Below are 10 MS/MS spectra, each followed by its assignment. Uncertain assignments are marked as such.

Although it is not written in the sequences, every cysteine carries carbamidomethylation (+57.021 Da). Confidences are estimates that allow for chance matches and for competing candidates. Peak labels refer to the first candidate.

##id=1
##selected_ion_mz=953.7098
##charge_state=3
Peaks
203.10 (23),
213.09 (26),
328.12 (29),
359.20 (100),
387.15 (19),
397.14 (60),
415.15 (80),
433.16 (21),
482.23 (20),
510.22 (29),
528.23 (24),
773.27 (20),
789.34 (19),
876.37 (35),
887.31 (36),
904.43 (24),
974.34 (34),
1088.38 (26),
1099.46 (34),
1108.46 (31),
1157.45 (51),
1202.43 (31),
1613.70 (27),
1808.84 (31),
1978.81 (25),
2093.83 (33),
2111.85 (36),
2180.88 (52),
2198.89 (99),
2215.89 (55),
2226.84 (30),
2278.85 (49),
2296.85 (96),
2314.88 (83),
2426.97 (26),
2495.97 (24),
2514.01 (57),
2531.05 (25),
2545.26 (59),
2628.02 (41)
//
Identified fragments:
| m/z | ion |
|---|---|
| 203.10 | a2 |
| 213.09 | b2-H2O |
| 328.12 | b3-H2O |
| 359.20 | y3 |
| 415.15 | b4-H2O |
| 433.16 | b4 |
| 528.23 | b5-H2O |
| 773.27 | y6 |
| 789.34 | y7-H3PO4 |
| 876.37 | y8-H3PO4 |
| 887.31 | y7 |
| 974.34 | y8 |
| 1088.38 | y9 |
| 1108.46 | y20-H3PO4(2+) |
| 1157.45 | y20(2+) |
| 1202.43 | y10 |
| 2093.83 | y18-H2O |
| 2111.85 | y18 |
| 2215.89 | y20-H3PO4 |
| 2226.84 | y19 |
| 2296.85 | y20-NH3 |
| 2426.97 | y21 |
| 2495.97 | y22-H2O |
| 2514.01 | y22 |
| 2531.05 | y23-H3PO4 |
Suggested sequence: ETDSLSDEVTHNSNQNNSNCSS(+79.97)PSR (prob. 0.85); else ETDSLSDEVTHNSNQNNSNCS(+79.97)SPSR (prob. 0.15)
Localization is not certain.
Calculated monoisotopic mass: 2858.1047 Da
Cleavages seen: 11 of 24
Neutral mass: 2858.108 Da
Stretches of unproven order: E1-D3, E8-Q15, C20-S22, P23-R25

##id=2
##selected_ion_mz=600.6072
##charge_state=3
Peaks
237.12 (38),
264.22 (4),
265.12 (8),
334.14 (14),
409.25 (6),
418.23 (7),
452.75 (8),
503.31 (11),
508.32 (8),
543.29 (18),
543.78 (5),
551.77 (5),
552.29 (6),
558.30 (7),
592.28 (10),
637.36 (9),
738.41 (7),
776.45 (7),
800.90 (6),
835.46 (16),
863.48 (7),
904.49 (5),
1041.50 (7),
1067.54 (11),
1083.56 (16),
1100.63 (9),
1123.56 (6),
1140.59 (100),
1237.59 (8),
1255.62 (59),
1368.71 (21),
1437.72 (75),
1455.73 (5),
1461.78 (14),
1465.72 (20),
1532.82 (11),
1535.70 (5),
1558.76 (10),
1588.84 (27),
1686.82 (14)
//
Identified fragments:
| m/z | ion |
|---|---|
| 237.12 | a2 |
| 265.12 | b2 |
| 334.14 | b3-H3PO4 |
| 558.30 | y5 |
| 800.90 | y15-H3PO4(2+) |
| 1083.56 | y10 |
| 1123.56 | y11-NH3 |
| 1140.59 | y11 |
| 1255.62 | y12 |
| 1368.71 | y13 |
| 1437.72 | y14-H3PO4 |
| 1535.70 | y14 |
Suggested sequence: TYS(+79.97)IDGPNASRPQSAR (prob. 0.90)
Calculated monoisotopic mass: 1798.7999 Da
Cleavages seen: 6 of 15
Neutral mass: 1798.800 Da
Stretches of unproven order: T1-Y2, P7-R11, P12-R16

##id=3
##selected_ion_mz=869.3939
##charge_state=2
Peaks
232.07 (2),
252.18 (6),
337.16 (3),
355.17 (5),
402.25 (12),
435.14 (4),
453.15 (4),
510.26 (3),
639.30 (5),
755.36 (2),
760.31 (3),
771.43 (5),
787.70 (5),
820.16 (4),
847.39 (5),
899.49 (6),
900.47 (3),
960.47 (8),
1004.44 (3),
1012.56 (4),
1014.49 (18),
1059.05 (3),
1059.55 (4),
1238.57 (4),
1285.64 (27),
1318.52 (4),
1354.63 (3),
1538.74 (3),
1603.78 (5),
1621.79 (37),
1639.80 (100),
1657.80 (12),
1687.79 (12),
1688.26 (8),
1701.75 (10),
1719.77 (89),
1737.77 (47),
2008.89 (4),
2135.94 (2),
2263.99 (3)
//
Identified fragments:
| m/z | ion |
|---|---|
| 355.17 | b3-H3PO4 |
| 402.25 | y4 |
| 435.14 | b3-H2O |
| 453.15 | b3 |
| 760.31 | b6-H2O |
| 847.39 | y9 |
| 960.47 | y10 |
| 1059.55 | y11 |
| 1238.57 | b12-H3PO4 |
| 1285.64 | y13 |
| 1318.52 | b12-H2O |
| 1354.63 | y14-H3PO4 |
| 1737.77 | precursor |
Suggested sequence: ERS(+79.97)PEVLSGGEDGAVR (prob. 0.90)
Calculated monoisotopic mass: 1736.7731 Da
Cleavages seen: 5 of 15
Neutral mass: 1736.773 Da
Stretches of unproven order: E1-S3, P4-E5, S8-D12, G13-R16

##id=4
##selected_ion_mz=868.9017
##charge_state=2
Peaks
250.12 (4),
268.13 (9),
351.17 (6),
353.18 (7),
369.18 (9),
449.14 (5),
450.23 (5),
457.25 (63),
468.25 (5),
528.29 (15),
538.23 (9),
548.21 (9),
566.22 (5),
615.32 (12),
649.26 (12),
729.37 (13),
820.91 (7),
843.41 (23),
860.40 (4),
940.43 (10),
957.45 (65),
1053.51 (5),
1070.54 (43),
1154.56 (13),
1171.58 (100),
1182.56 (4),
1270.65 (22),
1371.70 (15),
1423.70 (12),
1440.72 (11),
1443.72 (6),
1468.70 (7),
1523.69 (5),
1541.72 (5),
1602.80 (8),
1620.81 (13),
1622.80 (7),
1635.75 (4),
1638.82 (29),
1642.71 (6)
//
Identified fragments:
| m/z | ion |
|---|---|
| 268.13 | b3-H3PO4 |
| 369.18 | b4-H3PO4 |
| 449.14 | b4-H2O |
| 457.25 | y4 |
| 468.25 | b5-H3PO4 |
| 528.29 | y5 |
| 538.23 | a5 |
| 548.21 | b5-H2O |
| 566.22 | b5 |
| 615.32 | y6 |
| 649.26 | b6-H2O |
| 729.37 | y7 |
| 843.41 | y8 |
| 860.40 | precursor-NH3(2+) |
| 940.43 | y9-NH3 |
| 957.45 | y9 |
| 1053.51 | y10-NH3 |
| 1070.54 | y10 |
| 1154.56 | y11-NH3 |
| 1171.58 | y11 |
| 1270.65 | y12 |
| 1371.70 | y13 |
| 1440.72 | y14-H3PO4 |
| 1635.75 | y15 |
Suggested sequence: TPS(+79.97)TVTLNNNSAPANR (prob. 0.55); else T(+79.97)PSTVTLNNNSAPANR (prob. 0.40)
Localization is not certain.
Neutral mass: 1735.789 Da

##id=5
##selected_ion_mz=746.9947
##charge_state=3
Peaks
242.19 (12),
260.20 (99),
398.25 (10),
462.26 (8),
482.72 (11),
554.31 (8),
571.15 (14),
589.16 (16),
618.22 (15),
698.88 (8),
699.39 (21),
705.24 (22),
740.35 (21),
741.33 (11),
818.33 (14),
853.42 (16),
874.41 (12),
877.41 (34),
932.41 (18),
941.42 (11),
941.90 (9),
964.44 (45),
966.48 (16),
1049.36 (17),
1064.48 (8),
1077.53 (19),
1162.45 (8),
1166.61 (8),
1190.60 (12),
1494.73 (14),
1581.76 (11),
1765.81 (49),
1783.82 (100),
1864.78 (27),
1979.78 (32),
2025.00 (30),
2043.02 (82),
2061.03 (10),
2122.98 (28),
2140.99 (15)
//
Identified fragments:
| m/z | ion |
|---|---|
| 242.19 | y2-H2O |
| 260.20 | y2 |
| 398.25 | b3 |
| 462.26 | y4 |
| 482.72 | y8(2+) |
| 554.31 | b5-H3PO4 |
| 740.35 | y6 |
| 877.41 | y7 |
| 964.44 | y8 |
| 1049.36 | b8 |
| 1064.48 | b9-H3PO4 |
| 1077.53 | y9 |
| 1162.45 | b9 |
| 1190.60 | y10 |
| 1979.78 | b16 |
Suggested sequence: IQRSS(+79.97)S(+79.97)TELLSHYDSDIK (prob. 0.35); else IQRS(+79.97)SS(+79.97)TELLSHYDSDIK (prob. 0.30); else IQRSS(+79.97)ST(+79.97)ELLSHYDSDIK (prob. 0.10); else IQRS(+79.97)SST(+79.97)ELLSHYDSDIK (prob. 0.10)
Localization is not certain.
Neutral mass: 2237.962 Da

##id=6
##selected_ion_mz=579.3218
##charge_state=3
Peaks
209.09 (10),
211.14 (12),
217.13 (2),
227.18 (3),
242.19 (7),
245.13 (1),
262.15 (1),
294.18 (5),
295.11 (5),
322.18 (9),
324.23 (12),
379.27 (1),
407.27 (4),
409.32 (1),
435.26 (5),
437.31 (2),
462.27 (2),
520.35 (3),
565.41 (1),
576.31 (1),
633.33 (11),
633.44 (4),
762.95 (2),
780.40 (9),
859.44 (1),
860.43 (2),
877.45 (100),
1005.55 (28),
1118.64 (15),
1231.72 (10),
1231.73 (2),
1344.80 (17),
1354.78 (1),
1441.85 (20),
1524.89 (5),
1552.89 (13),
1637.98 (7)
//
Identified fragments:
| m/z | ion |
|---|---|
| 211.14 | int PL |
| 227.18 | int LI |
| 242.19 | int LK |
| 245.13 | y2-NH3 |
| 262.15 | y2 |
| 294.18 | b3-H3PO4 |
| 295.11 | b2 |
| 324.23 | int PLI |
| 407.27 | b4-H3PO4 |
| 437.31 | int PLIL |
| 462.27 | y4 |
| 520.35 | b5-H3PO4 |
| 565.41 | int PLILK |
| 576.31 | y5 |
| 633.33 | y6 |
| 633.44 | b6-H3PO4 |
| 762.95 | y14-H3PO4(2+) |
| 780.40 | y7 |
| 859.44 | y8-H2O |
| 860.43 | y8-NH3 |
| 877.45 | y8 |
| 1005.55 | y9 |
| 1118.64 | y10 |
| 1231.72 | y11 |
| 1344.80 | y12 |
| 1441.85 | y13 |
| 1524.89 | y14-H3PO4 |
Suggested sequence: LT(+79.97)PLILKPFGNSISR (prob. 0.99)
Calculated monoisotopic mass: 1734.9434 Da
Cleavages seen: 11 of 14
Neutral mass: 1734.944 Da
Stretches of unproven order: L1-T2, S12-I13, S14-R15

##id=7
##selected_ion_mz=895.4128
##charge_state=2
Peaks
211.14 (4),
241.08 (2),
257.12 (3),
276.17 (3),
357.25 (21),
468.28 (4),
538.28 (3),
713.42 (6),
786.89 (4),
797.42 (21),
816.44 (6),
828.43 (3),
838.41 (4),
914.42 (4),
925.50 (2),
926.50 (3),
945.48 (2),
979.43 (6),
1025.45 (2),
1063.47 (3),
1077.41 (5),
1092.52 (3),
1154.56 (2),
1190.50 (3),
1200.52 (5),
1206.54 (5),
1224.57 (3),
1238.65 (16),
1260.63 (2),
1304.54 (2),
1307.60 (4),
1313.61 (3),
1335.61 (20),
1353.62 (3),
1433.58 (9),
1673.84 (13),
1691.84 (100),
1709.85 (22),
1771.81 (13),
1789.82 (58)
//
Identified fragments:
| m/z | ion |
|---|---|
| 357.25 | y3 |
| 468.28 | y4-H2O |
| 538.28 | b4 |
| 713.42 | y6 |
| 979.43 | b8-H3PO4 |
| 1077.41 | b8 |
| 1092.52 | b9-H3PO4 |
| 1154.56 | y10-H3PO4 |
| 1190.50 | b9 |
| 1206.54 | b10-H3PO4 |
| 1304.54 | b10 |
| 1335.61 | b11-H3PO4 |
| 1433.58 | b11 |
| 1789.82 | precursor |
Suggested sequence: FSFRS(+79.97)QEDLNEPIK (prob. 0.90)
Calculated monoisotopic mass: 1788.8084 Da
Cleavages seen: 5 of 13
Neutral mass: 1788.811 Da
Stretches of unproven order: F1-R4, S5-D8, P12-K14

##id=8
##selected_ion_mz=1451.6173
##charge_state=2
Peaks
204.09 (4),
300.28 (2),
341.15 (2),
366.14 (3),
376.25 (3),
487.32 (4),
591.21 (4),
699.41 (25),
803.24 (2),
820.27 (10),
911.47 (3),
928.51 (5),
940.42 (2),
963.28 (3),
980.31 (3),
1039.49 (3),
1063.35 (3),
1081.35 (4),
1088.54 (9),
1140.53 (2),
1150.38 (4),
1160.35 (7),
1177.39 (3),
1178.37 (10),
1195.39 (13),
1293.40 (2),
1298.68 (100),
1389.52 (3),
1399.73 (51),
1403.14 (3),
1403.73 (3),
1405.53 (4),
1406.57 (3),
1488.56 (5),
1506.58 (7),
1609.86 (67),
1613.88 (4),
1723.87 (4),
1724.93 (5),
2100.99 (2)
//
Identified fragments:
| m/z | ion |
|---|---|
| 341.15 | int QPD |
| 487.32 | y4 |
| 591.21 | b6-H3PO4 |
| 699.41 | y6 |
| 820.27 | b8-H3PO4 |
| 911.47 | y8-NH3 |
| 928.51 | y8 |
| 980.31 | b9-H3PO4 |
| 1081.35 | b10-H3PO4 |
| 1088.54 | y9 |
| 1195.39 | b11-H3PO4 |
| 1298.68 | y11 |
| 1399.73 | y12 |
| 1405.53 | b13-H3PO4 |
| 1506.58 | b14-H3PO4 |
| 1609.86 | y14 |
| 1723.87 | y15 |
Suggested sequence: AS(+79.97)GDYDNDCTNPITPLCTQPDQVIK (prob. 0.85)
Calculated monoisotopic mass: 2901.2198 Da
Cleavages seen: 8 of 24
Neutral mass: 2901.220 Da
Stretches of unproven order: A1-T10, P12-I13, P15-L16, T18-Q19, P20-D21, Q22-K25

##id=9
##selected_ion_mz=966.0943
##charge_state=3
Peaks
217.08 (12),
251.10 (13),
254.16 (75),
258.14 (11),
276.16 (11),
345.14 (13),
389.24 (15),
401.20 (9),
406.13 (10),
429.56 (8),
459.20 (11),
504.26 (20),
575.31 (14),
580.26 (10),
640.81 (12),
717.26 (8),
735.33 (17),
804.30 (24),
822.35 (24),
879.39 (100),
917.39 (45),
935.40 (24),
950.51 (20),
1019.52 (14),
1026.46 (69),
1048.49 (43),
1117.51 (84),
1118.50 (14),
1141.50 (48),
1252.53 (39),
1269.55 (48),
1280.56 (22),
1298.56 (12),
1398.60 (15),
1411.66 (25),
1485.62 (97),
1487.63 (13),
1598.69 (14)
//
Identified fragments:
| m/z | ion |
|---|---|
| 217.08 | int SE |
| 251.10 | int SY |
| 254.16 | b2 |
| 258.14 | y2-H2O |
| 276.16 | y2 |
| 345.14 | int SEQ |
| 389.24 | y3 |
| 459.20 | b8-H2O(2+) |
| 504.26 | y4 |
| 575.31 | y5 |
| 735.33 | y6 |
| 804.30 | b7-H2O |
| 879.39 | y8 |
| 917.39 | b8-H2O |
| 935.40 | b8 |
| 950.51 | b9-H3PO4 |
| 1026.46 | y9 |
| 1048.49 | b9 |
| 1117.51 | b10-H2O |
| 1118.50 | b10-NH3 |
| 1141.50 | y10 |
| 1252.53 | y11-NH3 |
| 1269.55 | y11 |
| 1280.56 | b11-H2O |
| 1298.56 | b11 |
| 1398.60 | y12 |
| 1411.66 | b12 |
| 1485.62 | y13 |
| 1598.69 | y14 |
Suggested sequence: RPS(+79.97)EGQSLISYLSEQDFGSCADLEK (prob. 0.90); else RPSEGQS(+79.97)LISYLSEQDFGSCADLEK (prob. 0.10)
Localization is not certain.
Calculated monoisotopic mass: 2895.2634 Da
Cleavages seen: 15 of 24
Neutral mass: 2895.261 Da
Stretches of unproven order: R1-P2, S3-L8, S10-Y11, G18-S19, E24-K25

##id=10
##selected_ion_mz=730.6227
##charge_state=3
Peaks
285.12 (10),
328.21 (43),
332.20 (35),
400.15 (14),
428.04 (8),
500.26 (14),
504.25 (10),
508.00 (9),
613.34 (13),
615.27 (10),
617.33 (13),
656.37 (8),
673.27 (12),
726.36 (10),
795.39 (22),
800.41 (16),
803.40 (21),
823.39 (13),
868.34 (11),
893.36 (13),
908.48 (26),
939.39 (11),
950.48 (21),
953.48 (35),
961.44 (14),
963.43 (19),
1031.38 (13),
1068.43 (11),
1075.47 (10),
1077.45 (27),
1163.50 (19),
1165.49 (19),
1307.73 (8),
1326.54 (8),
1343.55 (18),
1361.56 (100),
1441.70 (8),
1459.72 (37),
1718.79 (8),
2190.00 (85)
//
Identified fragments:
| m/z | ion |
|---|---|
| 615.27 | b5 |
| 726.36 | y6 |
| 795.39 | y7-H3PO4 |
| 893.36 | y7 |
| 908.48 | y8-H3PO4 |
| 1031.38 | y17(2+) |
Suggested sequence: KDNQESS(+79.97)DAELS(+79.97)SSEYIK (prob. 0.40); else KDNQES(+79.97)SDAELS(+79.97)SSEYIK (prob. 0.35)
Localization is not certain.
Neutral mass: 2188.846 Da

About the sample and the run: organism=Homo sapiens. The study asks why CD22BBz CAR T-cells respond poorly to antigen-low leukemia, using SILAC phosphoproteomics. CD22BBz CAR Jurkat cells were co-incubated for 15 minutes with NALM6 cells expressing wild-type or low CD22. Heavy and light CAR-Jurkat cells were mixed per replicate, with label-flip in two of four replicates. Proteins were cut into peptides with trypsin. Instrument = Q Exactive HF-X. Peaks come from MaxQuant's processed lists, in which most multiply charged fragments are given as 1+.